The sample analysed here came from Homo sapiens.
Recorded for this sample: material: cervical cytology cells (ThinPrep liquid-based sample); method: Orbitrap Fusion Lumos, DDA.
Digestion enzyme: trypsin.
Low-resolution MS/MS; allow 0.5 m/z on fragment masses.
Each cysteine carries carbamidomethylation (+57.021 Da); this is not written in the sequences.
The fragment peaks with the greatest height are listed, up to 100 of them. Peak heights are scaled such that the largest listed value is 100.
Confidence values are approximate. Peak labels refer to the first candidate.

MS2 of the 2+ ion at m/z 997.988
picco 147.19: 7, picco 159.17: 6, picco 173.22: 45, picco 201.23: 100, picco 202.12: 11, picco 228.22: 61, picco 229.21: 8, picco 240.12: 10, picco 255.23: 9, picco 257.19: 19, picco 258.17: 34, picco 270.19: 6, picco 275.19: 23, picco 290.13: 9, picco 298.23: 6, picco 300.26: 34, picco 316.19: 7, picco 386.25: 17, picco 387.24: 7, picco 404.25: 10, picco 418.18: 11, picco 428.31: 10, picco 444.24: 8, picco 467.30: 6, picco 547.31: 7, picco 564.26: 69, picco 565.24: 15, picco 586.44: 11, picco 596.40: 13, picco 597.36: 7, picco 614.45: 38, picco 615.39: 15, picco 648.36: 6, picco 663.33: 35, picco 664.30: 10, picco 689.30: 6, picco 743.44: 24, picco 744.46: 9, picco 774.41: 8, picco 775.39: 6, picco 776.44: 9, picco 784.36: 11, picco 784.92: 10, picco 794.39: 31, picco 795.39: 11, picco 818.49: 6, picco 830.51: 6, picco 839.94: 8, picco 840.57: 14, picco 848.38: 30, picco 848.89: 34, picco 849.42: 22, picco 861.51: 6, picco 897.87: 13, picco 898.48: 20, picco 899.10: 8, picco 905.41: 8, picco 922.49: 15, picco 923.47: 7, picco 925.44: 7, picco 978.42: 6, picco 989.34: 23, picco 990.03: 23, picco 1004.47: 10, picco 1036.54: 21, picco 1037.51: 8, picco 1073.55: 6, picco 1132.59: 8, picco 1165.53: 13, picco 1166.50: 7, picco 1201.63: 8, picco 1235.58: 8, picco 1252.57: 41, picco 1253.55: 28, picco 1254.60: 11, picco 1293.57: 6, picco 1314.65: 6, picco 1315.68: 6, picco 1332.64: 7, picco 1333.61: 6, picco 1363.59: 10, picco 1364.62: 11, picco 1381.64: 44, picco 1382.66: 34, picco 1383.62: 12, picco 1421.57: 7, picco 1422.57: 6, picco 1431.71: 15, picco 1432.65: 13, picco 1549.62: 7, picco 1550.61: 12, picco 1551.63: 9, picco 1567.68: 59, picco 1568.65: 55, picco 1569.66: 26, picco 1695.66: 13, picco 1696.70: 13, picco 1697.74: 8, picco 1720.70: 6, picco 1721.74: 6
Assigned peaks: 147.19 -> y_1, 275.19 -> y_2, 404.25 -> y_3, 564.26 -> y_4, 663.33 -> y_5, 794.39 -> y_6, 922.49 -> y_7, 1036.54 -> y_8, 1165.53 -> y_9, 1252.57 -> y_10, 1381.64 -> y_11, 1567.68 -> y_12, 784.36 -> y_12^2, 848.89 -> y_13^2, 897.87 -> y_14^2, 201.23 -> b_2, 300.26 -> b_3, 428.31 -> b_4, 614.45 -> b_5, 743.44 -> b_6, 830.51 -> b_7, 1073.55 -> b_9, 1201.63 -> b_10, 1332.64 -> b_11, 1431.71 -> b_12, 1720.70 -> b_14, 257.19 -> y_2-H2O, 258.17 -> y_2-NH3, 386.25 -> y_3-H2O, 547.31 -> y_4-NH3, 776.44 -> y_6-H2O, 905.41 -> y_7-NH3, 1235.58 -> y_10-NH3, 1363.59 -> y_11-H2O, 1364.62 -> y_11-NH3, 1549.62 -> y_12-H2O, 1550.61 -> y_12-NH3, 596.40 -> b_5-H2O, 1314.65 -> b_11-H2O, 1315.68 -> b_11-NH3, 173.22 -> a_2, 586.44 -> a_5, 989.34 -> prec-H2O^2, 159.17 -> W immonium, 565.24 -> y_4 13C, 615.39 -> b_5 13C, 664.30 -> y_5 13C, 744.46 -> b_6 13C, 795.39 -> y_6 13C, 923.47 -> y_7 13C, 1037.51 -> y_8 13C, 1166.50 -> y_9 13C, 1253.55 -> y_10 13C, 1333.61 -> b_11 13C, 1382.66 -> y_11 13C, 1432.65 -> b_12 13C, 1551.63 -> y_12-NH3 13C, 1568.65 -> y_12 13C, 1721.74 -> b_14 13C
Rank 1: SLVKWESENKMVCEQK (prob. 0.99)
PTMs: only the fixed ones; Elemental formula: C85H139N23O28S2; Intensity explained: 71%; Bond coverage: 14 of 15; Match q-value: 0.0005; Protein match: Cellular retinoic acid-binding protein 2 (CRABP2, P29373); Organism: Homo sapiens; Stretches of unproven order: S1-L2